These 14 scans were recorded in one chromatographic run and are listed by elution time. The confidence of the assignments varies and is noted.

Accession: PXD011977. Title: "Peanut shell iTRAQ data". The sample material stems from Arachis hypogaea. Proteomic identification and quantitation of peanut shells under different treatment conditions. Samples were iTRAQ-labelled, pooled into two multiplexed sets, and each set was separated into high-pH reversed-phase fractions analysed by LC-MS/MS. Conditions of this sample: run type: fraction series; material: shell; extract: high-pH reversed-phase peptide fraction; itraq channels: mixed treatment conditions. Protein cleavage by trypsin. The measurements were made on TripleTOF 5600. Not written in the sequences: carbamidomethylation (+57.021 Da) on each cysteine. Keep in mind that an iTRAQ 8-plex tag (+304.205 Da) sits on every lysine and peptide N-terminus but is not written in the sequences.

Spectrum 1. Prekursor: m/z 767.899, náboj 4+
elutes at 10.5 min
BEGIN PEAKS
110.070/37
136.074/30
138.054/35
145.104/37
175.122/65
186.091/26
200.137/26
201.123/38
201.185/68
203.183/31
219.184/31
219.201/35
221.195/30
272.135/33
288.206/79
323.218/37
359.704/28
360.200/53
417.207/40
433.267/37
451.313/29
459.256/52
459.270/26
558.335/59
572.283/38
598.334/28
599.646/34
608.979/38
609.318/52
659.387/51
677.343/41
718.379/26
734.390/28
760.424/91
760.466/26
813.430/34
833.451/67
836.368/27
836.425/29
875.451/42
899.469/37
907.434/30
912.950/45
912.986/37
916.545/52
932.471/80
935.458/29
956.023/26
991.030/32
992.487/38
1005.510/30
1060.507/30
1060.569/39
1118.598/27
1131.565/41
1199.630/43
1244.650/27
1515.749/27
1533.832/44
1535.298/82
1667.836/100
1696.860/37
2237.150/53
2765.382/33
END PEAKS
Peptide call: RQEDGEGRPPQAAQLAQGDTTVGINR (98%)
Modified residues: only the fixed ones
Formula: C119[13C]7H210N43[15N]O45
Monoisotopic mass: 3067.5702 Da
Fragment matches: 175.122: y1, 272.135: y2-NH3, 359.704: b3^2, 459.270: y4, 558.335: y5, 608.979: b14^3, 609.318: b14^3 M+1, 659.387: y6, 760.424: y7, 813.430: b12^2, 833.451: b4, 875.451: y8, 912.950: b14^2, 932.471: y9, 1131.565: y11, 1244.650: y12, 1696.860: b13

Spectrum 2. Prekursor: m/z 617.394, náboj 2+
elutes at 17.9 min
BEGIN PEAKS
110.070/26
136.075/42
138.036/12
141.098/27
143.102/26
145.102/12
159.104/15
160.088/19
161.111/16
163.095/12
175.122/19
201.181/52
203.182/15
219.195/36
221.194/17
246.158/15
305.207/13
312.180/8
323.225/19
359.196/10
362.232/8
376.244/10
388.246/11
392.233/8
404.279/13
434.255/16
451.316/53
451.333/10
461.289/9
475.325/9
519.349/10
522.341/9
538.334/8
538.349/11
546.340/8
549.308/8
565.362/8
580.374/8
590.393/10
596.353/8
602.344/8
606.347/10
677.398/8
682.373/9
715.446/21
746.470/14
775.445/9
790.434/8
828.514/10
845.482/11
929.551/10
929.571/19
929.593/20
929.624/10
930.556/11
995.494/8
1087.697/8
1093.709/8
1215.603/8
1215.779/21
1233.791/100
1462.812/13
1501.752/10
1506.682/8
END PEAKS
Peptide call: TIAVGLVTR (90%)
Modified residues: only the fixed ones
Formula: C48[13C]7H100N15[15N]O15
Monoisotopic mass: 1232.7759 Da
Fragment matches: 175.122: y1, 519.349: b2, 590.393: b3, 715.446: y7, 746.470: b5, 828.514: y8, 1233.791: precursor

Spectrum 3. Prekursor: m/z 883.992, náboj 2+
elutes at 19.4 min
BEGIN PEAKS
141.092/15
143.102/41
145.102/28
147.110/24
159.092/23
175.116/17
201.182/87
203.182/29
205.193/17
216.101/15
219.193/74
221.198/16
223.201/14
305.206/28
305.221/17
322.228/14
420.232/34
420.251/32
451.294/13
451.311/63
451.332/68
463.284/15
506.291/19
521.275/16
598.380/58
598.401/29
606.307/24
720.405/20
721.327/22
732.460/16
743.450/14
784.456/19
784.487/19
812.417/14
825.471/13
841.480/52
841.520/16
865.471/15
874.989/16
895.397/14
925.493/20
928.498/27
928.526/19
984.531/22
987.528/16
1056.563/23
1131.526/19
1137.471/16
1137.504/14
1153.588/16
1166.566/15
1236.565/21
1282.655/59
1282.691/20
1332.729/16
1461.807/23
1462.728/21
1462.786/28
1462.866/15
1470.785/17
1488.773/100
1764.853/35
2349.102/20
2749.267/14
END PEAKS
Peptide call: TYNELVEYK (90%)
Modified residues: only the fixed ones
Formula: C67[13C]14H127N17[15N]2O24
Monoisotopic mass: 1765.9712 Da
Fragment matches: 451.311: y1, 812.417: b4, 825.471: y4-NH3, 874.989: precursor-H2O^2, 925.493: b5, 1153.588: b7

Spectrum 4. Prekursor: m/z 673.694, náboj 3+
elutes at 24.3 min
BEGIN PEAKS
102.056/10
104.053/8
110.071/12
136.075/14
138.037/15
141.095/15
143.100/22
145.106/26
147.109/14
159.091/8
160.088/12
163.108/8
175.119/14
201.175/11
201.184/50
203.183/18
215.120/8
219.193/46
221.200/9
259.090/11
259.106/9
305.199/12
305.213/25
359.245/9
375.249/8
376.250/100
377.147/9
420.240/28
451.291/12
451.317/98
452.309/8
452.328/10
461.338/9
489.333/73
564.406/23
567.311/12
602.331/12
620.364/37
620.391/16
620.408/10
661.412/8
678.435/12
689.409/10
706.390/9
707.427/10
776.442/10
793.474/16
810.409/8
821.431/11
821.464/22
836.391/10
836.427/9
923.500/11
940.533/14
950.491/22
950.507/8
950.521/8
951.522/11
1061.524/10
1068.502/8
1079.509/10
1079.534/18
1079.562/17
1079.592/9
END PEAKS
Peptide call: AIMSNEEFDNLK (99%)
Modified residues: only the fixed ones
Formula: C74[13C]14H143N21[15N]2O28S
Monoisotopic mass: 2018.0604 Da
Fragment matches: 102.056: imm E, 104.053: imm M, 259.090: internal EE, 305.213: whole tag, 376.250: b1, 377.147: internal FDN, 451.317: y1, 461.338: a2, 489.333: b2, 564.406: y2, 620.364: b3, 661.412: y3-NH3, 678.435: y3, 776.442: y4-NH3, 793.474: y4, 923.500: y5-NH3, 940.533: y5, 950.491: b6, 1061.524: b7-H2O, 1079.534: b7

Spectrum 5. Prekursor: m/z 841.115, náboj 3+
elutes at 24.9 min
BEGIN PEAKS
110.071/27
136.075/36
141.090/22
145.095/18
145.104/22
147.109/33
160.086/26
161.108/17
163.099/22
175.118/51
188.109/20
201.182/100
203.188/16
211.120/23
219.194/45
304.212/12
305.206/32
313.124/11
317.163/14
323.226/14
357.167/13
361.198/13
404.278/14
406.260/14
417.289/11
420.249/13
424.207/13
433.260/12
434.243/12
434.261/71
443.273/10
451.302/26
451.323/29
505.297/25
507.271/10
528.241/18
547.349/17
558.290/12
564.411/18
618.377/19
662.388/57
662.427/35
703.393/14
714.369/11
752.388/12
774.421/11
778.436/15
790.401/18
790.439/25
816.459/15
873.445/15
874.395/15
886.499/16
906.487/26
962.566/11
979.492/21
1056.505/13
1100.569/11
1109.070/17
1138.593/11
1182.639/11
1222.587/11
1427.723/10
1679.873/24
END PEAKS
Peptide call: EIQDETYKEDGVALFR (90%)
Modified residues: only the fixed ones
Formula: C98[13C]14H177N27[15N]2O36
Monoisotopic mass: 2520.3321 Da
Fragment matches: 136.075: imm Y, 175.118: y1, 406.260: a1, 434.261: b1, 547.349: b2, 662.388: y6, 790.439: b4, 979.492: y14-NH3^2, 1100.569: b14^2

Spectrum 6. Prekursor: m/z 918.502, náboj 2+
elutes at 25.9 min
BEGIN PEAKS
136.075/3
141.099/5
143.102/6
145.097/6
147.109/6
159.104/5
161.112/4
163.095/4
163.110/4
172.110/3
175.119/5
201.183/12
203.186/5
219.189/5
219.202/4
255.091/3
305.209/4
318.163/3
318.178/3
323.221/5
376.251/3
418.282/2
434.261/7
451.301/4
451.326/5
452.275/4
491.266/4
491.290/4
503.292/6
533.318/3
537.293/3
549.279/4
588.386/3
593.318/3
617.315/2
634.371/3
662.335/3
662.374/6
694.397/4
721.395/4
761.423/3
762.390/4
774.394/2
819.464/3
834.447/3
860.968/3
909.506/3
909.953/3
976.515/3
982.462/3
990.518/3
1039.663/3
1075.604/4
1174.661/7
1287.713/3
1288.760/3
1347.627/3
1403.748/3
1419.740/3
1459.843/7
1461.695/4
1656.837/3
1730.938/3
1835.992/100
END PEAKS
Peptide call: EDIVVSASLDQTVR (45%) / EDLVVSASLDQTVR (45%)
Mass alone cannot separate the I and L versions.
Fragment matches under the best match: 175.119: y1, 434.261: b1, 503.292: y4, 549.279: b2, 634.371: a3, 662.374: b3, 761.423: b4, 909.506: precursor-H2O^2, 976.515: y9, 1174.661: y11, 1287.713: y12, 1835.992: precursor

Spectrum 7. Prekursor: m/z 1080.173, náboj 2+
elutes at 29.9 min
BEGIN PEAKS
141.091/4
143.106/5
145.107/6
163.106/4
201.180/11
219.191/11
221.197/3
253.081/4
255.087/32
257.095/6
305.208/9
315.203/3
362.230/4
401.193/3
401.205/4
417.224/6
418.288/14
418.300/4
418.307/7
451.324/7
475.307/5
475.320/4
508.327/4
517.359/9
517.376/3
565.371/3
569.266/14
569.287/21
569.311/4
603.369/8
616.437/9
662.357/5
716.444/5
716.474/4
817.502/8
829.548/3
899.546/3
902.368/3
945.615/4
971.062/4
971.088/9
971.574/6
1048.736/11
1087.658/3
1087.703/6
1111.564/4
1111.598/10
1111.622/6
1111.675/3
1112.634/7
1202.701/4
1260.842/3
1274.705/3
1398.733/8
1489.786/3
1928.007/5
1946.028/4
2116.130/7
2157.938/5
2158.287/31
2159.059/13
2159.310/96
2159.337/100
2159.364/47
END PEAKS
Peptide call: LVVKPDMLFGK (90%)
Modified residues: only the fixed ones
Formula: C80[13C]21H171N22[15N]3O23S
Monoisotopic mass: 2158.3316 Da
Fragment matches: 418.300: b1, 451.324: y1, 517.359: b2, 616.437: b3, 817.502: b9-H2O^2, 899.546: y5, 1048.736: b4, 1111.622: y7, 1112.634: y7 M+1, 1260.842: b6, 2159.364: precursor

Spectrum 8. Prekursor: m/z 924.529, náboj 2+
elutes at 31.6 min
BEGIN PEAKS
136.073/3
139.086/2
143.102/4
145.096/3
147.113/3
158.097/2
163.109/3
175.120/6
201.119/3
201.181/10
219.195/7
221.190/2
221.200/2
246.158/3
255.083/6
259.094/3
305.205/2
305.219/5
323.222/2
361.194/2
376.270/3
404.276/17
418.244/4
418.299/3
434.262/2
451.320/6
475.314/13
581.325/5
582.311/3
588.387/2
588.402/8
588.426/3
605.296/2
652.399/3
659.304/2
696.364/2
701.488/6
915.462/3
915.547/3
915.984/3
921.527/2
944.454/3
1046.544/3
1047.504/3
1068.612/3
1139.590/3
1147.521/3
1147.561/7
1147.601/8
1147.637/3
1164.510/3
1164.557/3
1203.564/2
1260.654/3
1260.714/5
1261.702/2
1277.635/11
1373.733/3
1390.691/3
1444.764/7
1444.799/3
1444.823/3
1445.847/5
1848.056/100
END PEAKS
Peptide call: VALITGGASGIGEATAR (90%)
Modified residues: only the fixed ones
Formula: C72[13C]7H138N23[15N]O26
Monoisotopic mass: 1847.0419 Da
Fragment matches: 175.120: y1, 246.158: y2, 404.276: b1, 418.244: y4, 475.314: b2, 588.402: b3, 701.488: b4, 915.462: y10-NH3, 1147.561: y13, 1260.654: y14, 1373.733: y15, 1444.764: y16, 1848.056: precursor

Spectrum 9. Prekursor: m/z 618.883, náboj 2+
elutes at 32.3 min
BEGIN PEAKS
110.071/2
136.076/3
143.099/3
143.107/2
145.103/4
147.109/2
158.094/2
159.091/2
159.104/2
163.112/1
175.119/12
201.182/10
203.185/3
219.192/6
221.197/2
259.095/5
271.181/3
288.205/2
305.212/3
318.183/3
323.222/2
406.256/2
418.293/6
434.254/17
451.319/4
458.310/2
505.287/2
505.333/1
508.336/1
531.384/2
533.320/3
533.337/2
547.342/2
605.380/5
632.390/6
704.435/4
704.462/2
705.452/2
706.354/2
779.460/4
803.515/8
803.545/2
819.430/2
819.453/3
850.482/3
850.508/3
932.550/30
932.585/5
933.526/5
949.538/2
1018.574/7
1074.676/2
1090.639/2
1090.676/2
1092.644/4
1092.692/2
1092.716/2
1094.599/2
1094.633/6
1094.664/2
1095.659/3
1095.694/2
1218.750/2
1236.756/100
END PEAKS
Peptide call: EVVFAVLR (99%)
Modified residues: only the fixed ones
Formula: C51[13C]7H97N14[15N]O14
Monoisotopic mass: 1235.7545 Da
Fragment matches: 158.094: y1-NH3, 175.119: y1, 271.181: y2-NH3, 288.205: y2, 305.212: whole tag, 318.183: internal VFA, 406.256: a1, 434.254: b1, 458.310: y4, 505.333: a2, 533.320: b2, 605.380: y5, 632.390: b3, 704.435: y6, 779.460: b4, 803.515: y7, 850.508: b5, 1236.756: precursor

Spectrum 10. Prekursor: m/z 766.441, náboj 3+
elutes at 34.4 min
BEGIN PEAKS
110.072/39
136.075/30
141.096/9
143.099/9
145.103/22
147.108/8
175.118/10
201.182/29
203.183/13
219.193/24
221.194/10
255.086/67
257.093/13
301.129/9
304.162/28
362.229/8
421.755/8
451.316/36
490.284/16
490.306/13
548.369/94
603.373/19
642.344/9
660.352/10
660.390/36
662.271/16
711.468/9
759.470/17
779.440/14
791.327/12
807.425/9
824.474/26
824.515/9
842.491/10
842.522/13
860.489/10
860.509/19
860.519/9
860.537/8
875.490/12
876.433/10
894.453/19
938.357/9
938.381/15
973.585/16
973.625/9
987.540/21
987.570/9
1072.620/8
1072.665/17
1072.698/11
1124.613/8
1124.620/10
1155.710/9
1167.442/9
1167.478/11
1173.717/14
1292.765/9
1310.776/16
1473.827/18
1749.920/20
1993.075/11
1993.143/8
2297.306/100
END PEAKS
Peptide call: GQIGVTLVTHYFEPK (99%)
Modified residues: only the fixed ones
Formula: C93[13C]14H169N25[15N]2O28
Monoisotopic mass: 2296.3041 Da
Fragment matches: 110.072: imm H, 136.075: imm Y, 301.129: internal HY, 362.229: b1, 451.316: y1, 490.284: b2, 548.369: y2, 603.373: b3, 660.390: b4, 759.470: b5, 824.474: y4, 842.491: b6-H2O, 860.519: b6, 875.490: b13^2, 973.585: b7, 987.540: y5, 1072.665: b8, 1124.613: y6, 1155.710: b9-H2O, 1173.717: b9, 1292.765: b10-H2O, 1310.776: b10, 1473.827: b11, 1749.920: b13, 2297.306: precursor

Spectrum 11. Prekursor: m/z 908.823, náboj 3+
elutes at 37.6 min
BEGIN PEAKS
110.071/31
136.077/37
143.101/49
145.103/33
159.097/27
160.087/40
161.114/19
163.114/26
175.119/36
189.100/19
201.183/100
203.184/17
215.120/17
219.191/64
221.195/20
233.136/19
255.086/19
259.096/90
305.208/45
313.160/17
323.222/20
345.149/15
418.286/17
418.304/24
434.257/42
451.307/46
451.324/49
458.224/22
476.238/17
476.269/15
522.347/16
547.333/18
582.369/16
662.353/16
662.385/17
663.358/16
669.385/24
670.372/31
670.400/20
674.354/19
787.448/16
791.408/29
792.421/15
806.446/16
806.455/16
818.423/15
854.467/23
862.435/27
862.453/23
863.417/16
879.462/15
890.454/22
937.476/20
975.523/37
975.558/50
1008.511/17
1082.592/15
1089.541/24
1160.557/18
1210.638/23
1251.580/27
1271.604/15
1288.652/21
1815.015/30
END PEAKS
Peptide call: HIDPSVEQIIQANMGLNTVQGR (98%)
Modified residues: only the fixed ones
Formula: C109[13C]7H194N35[15N]O37S
Monoisotopic mass: 2723.4332 Da
Fragment matches: 110.071: imm H, 175.119: y1, 662.353: b9^2, 670.372: b3, 674.354: y6, 787.448: y7, 854.467: b5, 975.523: y9, 1082.592: b7, 1089.541: y10, 1210.638: b8, 1271.604: y12-NH3, 1288.652: y12

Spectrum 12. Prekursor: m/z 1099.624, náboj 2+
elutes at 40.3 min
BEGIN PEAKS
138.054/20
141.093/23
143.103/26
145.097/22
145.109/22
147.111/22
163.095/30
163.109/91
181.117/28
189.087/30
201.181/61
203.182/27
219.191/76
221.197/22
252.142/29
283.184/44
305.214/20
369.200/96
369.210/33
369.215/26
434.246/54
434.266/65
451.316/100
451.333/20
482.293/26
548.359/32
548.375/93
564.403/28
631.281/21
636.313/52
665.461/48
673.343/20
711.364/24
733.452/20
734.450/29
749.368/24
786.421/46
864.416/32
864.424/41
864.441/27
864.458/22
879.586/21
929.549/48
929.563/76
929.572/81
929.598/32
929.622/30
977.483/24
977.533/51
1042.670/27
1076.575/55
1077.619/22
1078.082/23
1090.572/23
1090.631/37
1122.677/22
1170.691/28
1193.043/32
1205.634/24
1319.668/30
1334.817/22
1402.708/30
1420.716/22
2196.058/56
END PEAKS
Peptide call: ESDLDLVENTITLK (99%)
Modified residues: only the fixed ones
Formula: C82[13C]14H164N22[15N]2O33
Monoisotopic mass: 2197.2303 Da
Fragment matches: 305.214: whole tag, 451.316: y1, 564.403: y2, 636.313: b3, 665.461: y3, 864.424: b5, 879.586: y5, 1076.575: b7, 1090.631: precursor-H2O^2, 1122.677: y7, 1205.634: b8, 1319.668: b9, 1334.817: y9, 1402.708: b10-H2O, 1420.716: b10

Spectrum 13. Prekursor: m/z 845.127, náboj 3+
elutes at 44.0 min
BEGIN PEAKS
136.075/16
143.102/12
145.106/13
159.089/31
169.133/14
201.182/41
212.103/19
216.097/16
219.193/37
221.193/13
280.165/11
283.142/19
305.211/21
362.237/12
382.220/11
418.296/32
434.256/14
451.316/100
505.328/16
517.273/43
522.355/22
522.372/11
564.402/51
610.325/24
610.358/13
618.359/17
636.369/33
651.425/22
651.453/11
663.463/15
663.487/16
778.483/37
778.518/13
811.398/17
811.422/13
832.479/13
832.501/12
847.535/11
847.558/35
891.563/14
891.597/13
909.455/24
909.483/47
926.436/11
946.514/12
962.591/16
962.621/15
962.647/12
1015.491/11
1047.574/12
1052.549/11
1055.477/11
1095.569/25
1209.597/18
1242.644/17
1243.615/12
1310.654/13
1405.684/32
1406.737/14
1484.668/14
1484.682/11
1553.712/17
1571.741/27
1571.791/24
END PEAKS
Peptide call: GTFGGGQWNTNFALDVIK (99%)
Modified residues: only the fixed ones
Formula: C102[13C]14H177N29[15N]2O32
Monoisotopic mass: 2532.3586 Da
Fragment matches: 159.089: imm W, 305.211: whole tag, 362.237: b1, 451.316: y1, 564.402: y2, 610.358: b3, 663.463: y3, 778.483: y4, 891.597: y5, 909.483: b7, 962.621: y6, 1095.569: b8, 1209.597: b9, 1310.654: b10, 1571.741: b12
Further peaks fit a co-eluting peptide: ISMPVNTPGQFEDFFPASSR, charge 3, m/z 844.42; its peaks: 505.328: b2, 517.273: y5, 636.369: b3, 926.436: y8, 1055.477: y9, 1484.682: y13

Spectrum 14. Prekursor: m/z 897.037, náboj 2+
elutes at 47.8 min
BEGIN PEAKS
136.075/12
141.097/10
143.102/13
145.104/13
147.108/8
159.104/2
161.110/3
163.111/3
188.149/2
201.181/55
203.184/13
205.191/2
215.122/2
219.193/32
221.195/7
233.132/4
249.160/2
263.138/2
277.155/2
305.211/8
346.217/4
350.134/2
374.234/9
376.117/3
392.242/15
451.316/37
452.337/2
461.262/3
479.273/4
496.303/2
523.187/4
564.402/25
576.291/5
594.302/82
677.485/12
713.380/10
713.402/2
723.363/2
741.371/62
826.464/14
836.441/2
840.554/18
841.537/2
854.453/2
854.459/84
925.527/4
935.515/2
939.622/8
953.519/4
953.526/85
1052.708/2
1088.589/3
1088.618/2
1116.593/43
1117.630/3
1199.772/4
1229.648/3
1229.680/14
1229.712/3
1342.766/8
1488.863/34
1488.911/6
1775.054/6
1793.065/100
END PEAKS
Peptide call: SSDFLVYILK (99%)
Modified residues: only the fixed ones
Formula: C71[13C]14H137N17[15N]2O22
Monoisotopic mass: 1792.0596 Da
Fragment matches: 136.075: imm Y, 249.160: internal YI-CO, 263.138: internal VY, 277.155: internal YI, 305.211: whole tag, 350.134: internal SDF, 392.242: b1, 451.316: y1, 461.262: b2-H2O, 479.273: b2, 564.402: y2, 576.291: b3-H2O, 594.302: b3, 677.485: y3, 713.380: a4, 723.363: b4-H2O, 741.371: b4, 826.464: a5, 836.441: b5-H2O, 840.554: y4, 854.453: b5, 925.527: a6, 935.515: b6-H2O, 939.622: y5, 953.526: b6, 1052.708: y6, 1088.589: a7, 1116.593: b7, 1199.772: y7, 1229.680: b8, 1342.766: b9, 1793.065: precursor